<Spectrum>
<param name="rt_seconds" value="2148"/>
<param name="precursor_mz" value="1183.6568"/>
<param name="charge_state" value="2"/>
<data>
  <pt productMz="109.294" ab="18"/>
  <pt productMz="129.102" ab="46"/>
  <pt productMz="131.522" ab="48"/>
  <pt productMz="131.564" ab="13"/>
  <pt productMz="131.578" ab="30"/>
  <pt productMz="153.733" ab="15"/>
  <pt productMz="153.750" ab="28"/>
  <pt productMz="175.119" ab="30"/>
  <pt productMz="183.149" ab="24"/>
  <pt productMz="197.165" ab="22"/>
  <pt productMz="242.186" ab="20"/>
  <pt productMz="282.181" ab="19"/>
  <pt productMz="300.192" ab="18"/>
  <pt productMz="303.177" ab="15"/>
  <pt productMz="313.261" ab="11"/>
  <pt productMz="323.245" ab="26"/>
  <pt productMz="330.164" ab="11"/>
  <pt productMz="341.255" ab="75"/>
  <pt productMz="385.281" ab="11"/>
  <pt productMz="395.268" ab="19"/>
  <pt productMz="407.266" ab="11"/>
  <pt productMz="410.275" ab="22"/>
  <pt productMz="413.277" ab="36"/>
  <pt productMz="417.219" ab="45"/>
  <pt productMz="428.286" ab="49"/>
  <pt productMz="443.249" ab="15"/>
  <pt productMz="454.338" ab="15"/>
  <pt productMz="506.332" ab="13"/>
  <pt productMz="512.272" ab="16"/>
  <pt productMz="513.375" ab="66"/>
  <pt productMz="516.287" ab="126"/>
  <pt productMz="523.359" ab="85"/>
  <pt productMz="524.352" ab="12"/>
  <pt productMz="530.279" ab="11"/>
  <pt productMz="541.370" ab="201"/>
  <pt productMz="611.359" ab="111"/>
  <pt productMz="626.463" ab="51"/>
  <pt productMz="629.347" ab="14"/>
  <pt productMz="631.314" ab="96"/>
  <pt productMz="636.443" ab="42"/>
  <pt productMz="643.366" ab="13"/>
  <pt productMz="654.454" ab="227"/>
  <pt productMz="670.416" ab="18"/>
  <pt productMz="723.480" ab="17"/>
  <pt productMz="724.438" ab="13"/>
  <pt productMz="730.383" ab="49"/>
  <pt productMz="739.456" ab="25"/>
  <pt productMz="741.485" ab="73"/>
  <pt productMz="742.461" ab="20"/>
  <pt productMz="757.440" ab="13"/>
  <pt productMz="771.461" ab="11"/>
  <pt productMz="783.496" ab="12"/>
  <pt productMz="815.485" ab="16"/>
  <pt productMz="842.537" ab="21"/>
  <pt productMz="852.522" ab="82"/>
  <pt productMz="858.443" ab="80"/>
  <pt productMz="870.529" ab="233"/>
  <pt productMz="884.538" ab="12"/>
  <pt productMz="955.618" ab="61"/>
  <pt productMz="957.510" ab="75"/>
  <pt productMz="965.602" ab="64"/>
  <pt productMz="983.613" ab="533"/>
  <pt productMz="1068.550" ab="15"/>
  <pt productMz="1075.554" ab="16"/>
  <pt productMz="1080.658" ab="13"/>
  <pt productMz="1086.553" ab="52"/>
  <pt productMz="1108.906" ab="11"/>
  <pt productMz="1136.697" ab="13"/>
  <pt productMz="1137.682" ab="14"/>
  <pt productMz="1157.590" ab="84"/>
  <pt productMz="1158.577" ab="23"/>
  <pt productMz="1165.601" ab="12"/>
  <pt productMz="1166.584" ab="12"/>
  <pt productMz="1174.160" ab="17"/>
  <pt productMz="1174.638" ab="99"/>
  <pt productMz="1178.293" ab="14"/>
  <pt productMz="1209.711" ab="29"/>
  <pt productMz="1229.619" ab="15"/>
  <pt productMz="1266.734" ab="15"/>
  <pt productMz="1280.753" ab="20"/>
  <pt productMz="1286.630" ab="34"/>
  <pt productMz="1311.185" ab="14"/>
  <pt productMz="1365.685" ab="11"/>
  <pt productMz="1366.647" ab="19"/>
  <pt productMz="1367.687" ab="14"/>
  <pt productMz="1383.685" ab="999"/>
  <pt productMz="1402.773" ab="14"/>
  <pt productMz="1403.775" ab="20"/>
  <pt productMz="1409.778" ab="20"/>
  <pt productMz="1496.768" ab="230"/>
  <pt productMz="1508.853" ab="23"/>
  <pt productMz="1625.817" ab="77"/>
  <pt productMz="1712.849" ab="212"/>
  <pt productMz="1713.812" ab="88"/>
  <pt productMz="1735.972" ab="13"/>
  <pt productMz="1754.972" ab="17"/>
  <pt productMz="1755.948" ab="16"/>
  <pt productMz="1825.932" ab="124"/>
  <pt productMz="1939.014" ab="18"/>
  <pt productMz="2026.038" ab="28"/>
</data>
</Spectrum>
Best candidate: KLVSIISELPEAEVQVDVNQR
Estimated confidence: 0.99
Modifications: none
Backbone bonds with an ion: 19 of 20
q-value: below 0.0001
Organism: Akkermansia muciniphila
Order not shown by the fragments: K1-L2
Ion assignments:
175.119 → y1+
303.177 → y2+
417.219 → y3+
516.287 → y4+
631.314 → y5+
730.383 → y6+
858.443 → y7+
957.510 → y8+
1086.553 → y9+
1157.590 → y10+
1286.630 → y11+
1383.685 → y12+
1496.768 → y13+
1625.817 → y14+
1712.849 → y15+
1825.932 → y16+
1939.014 → y17+
2026.038 → y18+
242.186 → b2+
341.255 → b3+
428.286 → b4+
541.370 → b5+
654.454 → b6+
741.485 → b7+
870.529 → b8+
983.613 → b9+
1080.658 → b10+
1209.711 → b11+
1280.753 → b12+
1409.778 → b13+
1508.853 → b14+
1735.972 → b16+
1068.550 → y9-H2O+
1365.685 → y12-H2O+
1366.647 → y12-NH3+
323.245 → b3-H2O+
410.275 → b4-H2O+
523.359 → b5-H2O+
636.443 → b6-H2O+
723.480 → b7-H2O+
852.522 → b8-H2O+
965.602 → b9-H2O+
313.261 → a3+
513.375 → a5+
626.463 → a6+
842.537 → a8+
955.618 → a9+
1174.638 → parent-H2O++
282.181 → internal LVS-H2O
300.192 → internal LVS
330.164 → internal ISE
413.277 → internal LVSI
443.249 → internal IISE

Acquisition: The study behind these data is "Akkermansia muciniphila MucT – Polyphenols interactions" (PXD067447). The sample was obtained from Akkermansia muciniphila ATCC BAA-835. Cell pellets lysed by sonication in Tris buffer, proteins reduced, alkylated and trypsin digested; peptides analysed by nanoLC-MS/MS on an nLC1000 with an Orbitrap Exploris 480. Experimental condition: strain: MucT (ATCC BAA-835); material: cells; medium: basal medium; treatment: vehicle control; time: 21 h. Digested with trypsin. Fragmentation was carried out by HCD, with Orbitrap Exploris 480 as the instrument.